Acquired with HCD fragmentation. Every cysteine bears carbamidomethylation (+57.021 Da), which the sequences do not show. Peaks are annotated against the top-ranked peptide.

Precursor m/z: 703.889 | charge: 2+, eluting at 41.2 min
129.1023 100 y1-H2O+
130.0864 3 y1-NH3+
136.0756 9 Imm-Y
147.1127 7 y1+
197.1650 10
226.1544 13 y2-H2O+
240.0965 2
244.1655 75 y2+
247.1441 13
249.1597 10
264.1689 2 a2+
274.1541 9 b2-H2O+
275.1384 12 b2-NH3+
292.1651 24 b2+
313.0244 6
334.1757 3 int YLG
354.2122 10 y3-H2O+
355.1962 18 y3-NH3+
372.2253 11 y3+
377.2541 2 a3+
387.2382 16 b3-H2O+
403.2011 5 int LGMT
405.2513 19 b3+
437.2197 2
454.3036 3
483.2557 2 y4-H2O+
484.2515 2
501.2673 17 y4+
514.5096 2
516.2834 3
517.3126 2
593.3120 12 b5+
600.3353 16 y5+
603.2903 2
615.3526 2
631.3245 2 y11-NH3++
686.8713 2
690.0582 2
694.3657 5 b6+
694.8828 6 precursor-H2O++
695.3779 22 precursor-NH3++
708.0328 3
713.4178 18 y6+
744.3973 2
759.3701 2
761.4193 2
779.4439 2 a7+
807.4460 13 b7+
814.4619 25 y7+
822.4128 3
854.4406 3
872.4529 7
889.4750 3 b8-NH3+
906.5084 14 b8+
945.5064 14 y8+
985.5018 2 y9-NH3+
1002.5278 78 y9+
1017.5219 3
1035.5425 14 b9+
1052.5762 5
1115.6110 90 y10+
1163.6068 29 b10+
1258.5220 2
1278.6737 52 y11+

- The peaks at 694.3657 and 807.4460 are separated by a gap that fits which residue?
  The difference is 113.0803, which corresponds to leucine or isoleucine (L/I), residue mass 113.0841.

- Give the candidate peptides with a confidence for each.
  KYLGMTLVEQPK [0.99]

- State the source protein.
  Low density lipoprotein receptor adapter protein 1 (LDLRAP1, Q5SW96), residues 51 to 62.

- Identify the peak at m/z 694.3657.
  It is b6+ at m/z 694.3657: the first 6 residues (KYLGMT), charge 1+.

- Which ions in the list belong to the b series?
  b2, b3, b5, b6, b7, b8, b9 and b10.